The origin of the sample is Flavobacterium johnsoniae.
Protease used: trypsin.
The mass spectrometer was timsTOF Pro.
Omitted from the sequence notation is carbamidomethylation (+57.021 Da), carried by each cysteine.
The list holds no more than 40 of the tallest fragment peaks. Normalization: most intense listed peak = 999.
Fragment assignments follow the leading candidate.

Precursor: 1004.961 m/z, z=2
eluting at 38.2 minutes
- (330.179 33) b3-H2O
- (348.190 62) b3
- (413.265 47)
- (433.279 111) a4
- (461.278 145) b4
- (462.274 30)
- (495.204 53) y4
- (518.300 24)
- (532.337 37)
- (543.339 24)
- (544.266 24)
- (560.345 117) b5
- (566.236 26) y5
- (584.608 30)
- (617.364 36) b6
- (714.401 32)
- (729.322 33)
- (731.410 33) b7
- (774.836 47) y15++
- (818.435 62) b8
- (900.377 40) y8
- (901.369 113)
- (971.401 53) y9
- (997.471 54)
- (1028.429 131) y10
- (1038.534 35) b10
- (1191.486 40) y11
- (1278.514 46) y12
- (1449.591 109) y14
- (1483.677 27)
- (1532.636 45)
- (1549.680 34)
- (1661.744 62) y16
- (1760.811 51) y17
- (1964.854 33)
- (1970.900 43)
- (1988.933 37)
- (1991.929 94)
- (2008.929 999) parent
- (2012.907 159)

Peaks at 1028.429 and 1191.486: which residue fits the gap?
Gap 163.057: tyrosine (Y), residue mass 163.063.

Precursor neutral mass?
From (m/z − 1.00728) × 2 we get 2007.907 Da.

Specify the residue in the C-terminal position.
Lysine, symbol K.

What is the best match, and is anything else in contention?
FTVIVGNSYGAGNYAMCGK (99%)

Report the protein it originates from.
Acetyl-CoA carboxylase, carboxyltransferase component (SAMN05444388_105291, A0A1M7BET7), residues 415 to 433; it is shared, with other genes numbering 1.

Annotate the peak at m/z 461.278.
m/z 461.278 is labelled b4, which refers to the first 4 residues (FTVI), charge 1+.